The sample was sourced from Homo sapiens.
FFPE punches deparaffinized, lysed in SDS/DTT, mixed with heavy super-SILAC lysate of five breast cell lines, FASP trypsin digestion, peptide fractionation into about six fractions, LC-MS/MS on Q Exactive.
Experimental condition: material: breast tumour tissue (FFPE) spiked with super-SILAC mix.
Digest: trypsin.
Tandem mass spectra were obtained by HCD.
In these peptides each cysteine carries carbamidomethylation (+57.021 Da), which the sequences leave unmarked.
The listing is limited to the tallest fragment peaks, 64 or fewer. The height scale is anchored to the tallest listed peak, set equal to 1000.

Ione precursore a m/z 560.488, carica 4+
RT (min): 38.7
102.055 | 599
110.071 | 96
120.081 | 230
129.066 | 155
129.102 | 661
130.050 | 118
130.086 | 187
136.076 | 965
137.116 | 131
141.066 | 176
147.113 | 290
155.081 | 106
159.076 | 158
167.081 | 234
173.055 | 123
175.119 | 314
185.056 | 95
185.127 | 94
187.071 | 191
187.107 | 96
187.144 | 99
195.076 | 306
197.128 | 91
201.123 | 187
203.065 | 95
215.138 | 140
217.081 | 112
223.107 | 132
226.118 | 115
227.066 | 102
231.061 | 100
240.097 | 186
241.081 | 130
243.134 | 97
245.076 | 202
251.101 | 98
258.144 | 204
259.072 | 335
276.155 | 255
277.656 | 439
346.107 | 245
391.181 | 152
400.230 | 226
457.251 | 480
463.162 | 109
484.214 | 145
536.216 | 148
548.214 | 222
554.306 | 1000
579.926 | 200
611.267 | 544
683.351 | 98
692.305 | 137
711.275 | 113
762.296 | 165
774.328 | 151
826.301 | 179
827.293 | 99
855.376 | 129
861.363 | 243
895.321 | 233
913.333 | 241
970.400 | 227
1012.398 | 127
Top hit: M[Oxidation]REDYDSVEQDGDEPGPQR
Confidence: 99%
Mods: oxidation on M1
Explained intensity: 39%
Bonds covered: 10 of 18
Organism: Homo sapiens
Residues the ladder does not order: M1-D4, E9-D13, P17-Q18
Peak labels:
175.119: y1
400.230: y3
457.251: y4
554.306: y5
277.656: y5^2
683.351: y6
548.214: b4
711.275: b5
826.301: b6
913.333: b7
1012.398: b8
391.181: y7-NH3^2
484.214: b4-CH4SO
895.321: b7-H2O
102.055: immonium E
136.076: immonium Y